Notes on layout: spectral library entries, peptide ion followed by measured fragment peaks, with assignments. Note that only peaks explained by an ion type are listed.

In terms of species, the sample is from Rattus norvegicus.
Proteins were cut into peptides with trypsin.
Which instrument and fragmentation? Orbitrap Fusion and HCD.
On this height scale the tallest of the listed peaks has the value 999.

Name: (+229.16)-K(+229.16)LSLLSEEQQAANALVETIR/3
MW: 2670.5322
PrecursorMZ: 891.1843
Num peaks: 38
158.092 140 y1-17
175.119 467 y1
186.087 97 int AN
230.170 999 whole tag
257.124 128 int QQ
271.176 159 y2-17
288.203 113 y2
328.162 119 int QQA
350.760 103 b2^2
385.271 128 b3-18^2
389.251 242 y3
394.276 639 b3^2
450.818 559 b4^2
507.360 728 b5^2
518.293 123 y4
541.871 162 b6-18^2
550.876 525 b6^2
587.429 203 b1
606.394 170 b7-18^2
615.398 696 b7^2
617.361 172 y5
679.919 619 b8^2
730.448 201 y6
743.949 431 b9^2
787.545 255 b3
799.471 144 b10-17^2
801.483 234 y7
807.979 204 b10^2
872.637 131 a4
900.629 230 b4
915.526 245 y8
986.562 426 y9
1013.713 187 b5
1057.599 427 y10
1100.744 95 b6
1185.658 215 y11
1229.788 144 b7
1358.827 105 b8
P(correct): 0.99

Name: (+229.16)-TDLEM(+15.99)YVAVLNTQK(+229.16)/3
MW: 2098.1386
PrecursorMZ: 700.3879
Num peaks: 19
136.075 338 imm. Y
230.170 999 whole tag
376.276 444 y1
446.245 143 b2
504.335 151 y2
559.330 199 b3
605.383 133 y3
688.374 386 b4
702.400 80 y4-17
706.398 204 y10^2
719.426 220 y4
771.409 125 b5-64
832.510 84 y5
835.407 520 b5
934.471 78 b6-64
998.470 279 b6
1002.614 65 y7
1097.540 67 b7
1168.575 78 b8
P(correct): 0.99

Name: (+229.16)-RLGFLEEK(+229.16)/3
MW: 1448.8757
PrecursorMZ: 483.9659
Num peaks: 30
120.081 587 imm. F
193.639 116 b1^2
230.170 751 whole tag
278.692 99 b3^2
352.227 132 b4^2
376.276 617 y1
386.272 66 b1
408.769 104 b5^2
473.290 280 b6^2
482.329 181 b2-17
487.308 129 y2-18
505.319 635 y2
523.814 143 y7-18^2
537.812 156 b7^2
539.351 999 b3-17
556.378 59 b3
616.351 208 y3-18
634.361 656 y3
675.451 170 a4
686.419 791 b4-17
703.446 148 b4
747.445 172 y4
788.534 135 a5
799.503 165 b5-17
816.530 59 b5
917.577 130 a6
928.546 108 b6-17
945.571 127 b6
1046.618 95 y7-18
1074.613 64 b7
P(correct): 0.99